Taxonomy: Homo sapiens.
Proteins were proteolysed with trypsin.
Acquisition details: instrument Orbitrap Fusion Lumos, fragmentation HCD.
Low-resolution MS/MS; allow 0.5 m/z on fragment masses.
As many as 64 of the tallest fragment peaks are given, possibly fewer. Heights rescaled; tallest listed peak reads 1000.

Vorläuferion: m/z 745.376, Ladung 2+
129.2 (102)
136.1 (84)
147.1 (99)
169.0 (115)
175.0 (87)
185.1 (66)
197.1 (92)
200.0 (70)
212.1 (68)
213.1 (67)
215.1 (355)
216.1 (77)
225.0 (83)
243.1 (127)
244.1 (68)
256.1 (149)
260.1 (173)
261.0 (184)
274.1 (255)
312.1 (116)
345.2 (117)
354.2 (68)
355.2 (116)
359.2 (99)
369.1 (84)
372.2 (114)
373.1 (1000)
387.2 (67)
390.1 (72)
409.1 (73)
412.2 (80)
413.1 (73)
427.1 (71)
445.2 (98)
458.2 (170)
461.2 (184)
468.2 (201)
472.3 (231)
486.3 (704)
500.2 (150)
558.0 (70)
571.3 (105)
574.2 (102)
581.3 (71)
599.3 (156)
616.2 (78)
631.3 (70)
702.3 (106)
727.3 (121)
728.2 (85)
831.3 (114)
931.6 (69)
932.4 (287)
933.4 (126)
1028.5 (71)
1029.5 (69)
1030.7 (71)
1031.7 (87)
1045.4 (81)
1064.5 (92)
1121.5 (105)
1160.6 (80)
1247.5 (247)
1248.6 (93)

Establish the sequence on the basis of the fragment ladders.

Precursor (2+) at m/z 745.376: neutral mass 1488.737 Da.

y series, C-terminal residue first, counted from water plus a proton (19.018):
y1 147.1: +128.1 = K/Q
y? 261.0: +113.9 = a mass that would fit N, or G + G
y? 390.1: +129.1 = E
y? 461.2: +71.1 = A
y? 574.2: +113.0 = L/I
y? 702.3: +128.1 = K/Q
y? 831.3: +129.0 = E
y? 932.4: +101.1 = T
y? 1045.4: +113.0 = L/I
y? 1160.6: +115.2 = D
y? 1247.5: +86.9 = S
Last y ion to MH+: 242.2 = possibly E + L/I, or K/Q + N (order not shown)

We read the b series from the N-terminus, starting from a proton (1.007):
b2 243.1: +242.1 = possibly E + L/I, or K/Q + N (order not shown)
b4 445.2: +202.1 = possibly A + M, or D + S, or T + T (order not shown)
b? 1029.5: +584.3 = an unread stretch

That gives [gap 242.1]SDLTE(K/Q)LAE[gap 113.9](K/Q); these steps do not settle the rest. L is written for L/I.

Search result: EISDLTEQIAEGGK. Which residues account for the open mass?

242.1: EI, 242.127 by calculation
113.9: GG, 114.043 by calculation
Whole peptide: calculated 1488.731 Da, measured 1488.737.

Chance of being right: 0.99
Annotation:
ion	m/z
y1	147.1
a2	215.1
b2-H2O	225.0
b2	243.1
y3	261.0
b3-H2O	312.1
y4-H2O	372.2
y4-NH3	373.1
y4	390.1
b4-H2O	427.1
b4	445.2
y5	461.2
y6	574.2
a6	631.3
y7	702.3
y8	831.3
y9	932.4
y9 isotope	933.4
y10-NH3	1028.5
b9	1029.5
y10	1045.4
y11	1160.6
y12	1247.5
y12 isotope	1248.6